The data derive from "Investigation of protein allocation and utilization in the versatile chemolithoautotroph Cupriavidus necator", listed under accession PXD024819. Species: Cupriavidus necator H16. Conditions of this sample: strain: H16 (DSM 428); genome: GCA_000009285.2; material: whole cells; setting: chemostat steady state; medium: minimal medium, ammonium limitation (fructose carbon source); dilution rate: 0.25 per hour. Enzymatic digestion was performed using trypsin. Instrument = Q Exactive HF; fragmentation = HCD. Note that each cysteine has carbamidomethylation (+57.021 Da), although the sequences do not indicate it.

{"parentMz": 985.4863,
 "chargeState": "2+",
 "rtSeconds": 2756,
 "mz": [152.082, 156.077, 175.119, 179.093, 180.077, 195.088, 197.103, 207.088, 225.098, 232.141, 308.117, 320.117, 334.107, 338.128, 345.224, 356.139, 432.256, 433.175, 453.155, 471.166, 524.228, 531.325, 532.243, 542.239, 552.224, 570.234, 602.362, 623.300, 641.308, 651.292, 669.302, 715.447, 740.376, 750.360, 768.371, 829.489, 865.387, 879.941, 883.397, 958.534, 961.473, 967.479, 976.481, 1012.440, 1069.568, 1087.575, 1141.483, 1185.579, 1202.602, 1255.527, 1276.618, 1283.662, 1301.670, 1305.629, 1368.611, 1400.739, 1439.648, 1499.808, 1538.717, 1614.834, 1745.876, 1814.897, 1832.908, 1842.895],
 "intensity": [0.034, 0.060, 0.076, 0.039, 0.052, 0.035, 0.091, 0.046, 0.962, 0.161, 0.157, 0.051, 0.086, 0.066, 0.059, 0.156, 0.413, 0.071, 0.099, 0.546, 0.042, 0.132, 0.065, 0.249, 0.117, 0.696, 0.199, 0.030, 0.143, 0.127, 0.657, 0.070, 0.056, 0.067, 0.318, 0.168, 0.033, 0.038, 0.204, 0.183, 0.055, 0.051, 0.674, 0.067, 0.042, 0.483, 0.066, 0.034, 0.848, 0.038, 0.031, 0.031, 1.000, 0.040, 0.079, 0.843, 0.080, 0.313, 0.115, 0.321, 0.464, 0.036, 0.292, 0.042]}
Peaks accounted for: 175.12 = y1 | 232.14 = y2 | 345.22 = y3 | 432.26 = y4 | 531.33 = y5 | 602.36 = y6 | 715.45 = y7 | 829.49 = y8 | 958.53 = y9 | 1087.58 = y10 | 1202.60 = y11 | 1301.67 = y12 | 1400.74 = y13 | 1499.81 = y14 | 1614.83 = y15 | 1745.88 = y16 | 1832.91 = y17 | 225.10 = b2 | 356.14 = b3 | 471.17 = b4 | 570.23 = b5 | 669.30 = b6 | 768.37 = b7 | 883.40 = b8 | 1012.44 = b9 | 1141.48 = b10 | 1255.53 = b11 | 1368.61 = b12 | 1439.65 = b13 | 1538.72 = b14 | 1069.57 = y10-H2O | 1185.58 = y11-NH3 | 1283.66 = y12-H2O | 1814.90 = y17-H2O | 207.09 = b2-H2O | 338.13 = b3-H2O | 453.16 = b4-H2O | 552.22 = b5-H2O | 651.29 = b6-H2O | 750.36 = b7-H2O | 865.39 = b8-H2O | 197.10 = a2 | 542.24 = a5 | 641.31 = a6 | 740.38 = a7 | 976.48 = p-H2O^2 | 334.11 = SMD internal | 433.18 = SMDV internal
Proposed sequence: HSMDVVVDEENLAVSIGR (prob. 99%)
Mods: none; Formula: C82H136N24O30S; Theoretical neutral mass: 1968.9575 Da; Error: +0.3 ppm; Share of listed intensity explained: 94%; Backbone bonds with an ion: 17 of 17; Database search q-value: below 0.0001; Species: Cupriavidus necator; Order not shown by the fragments: none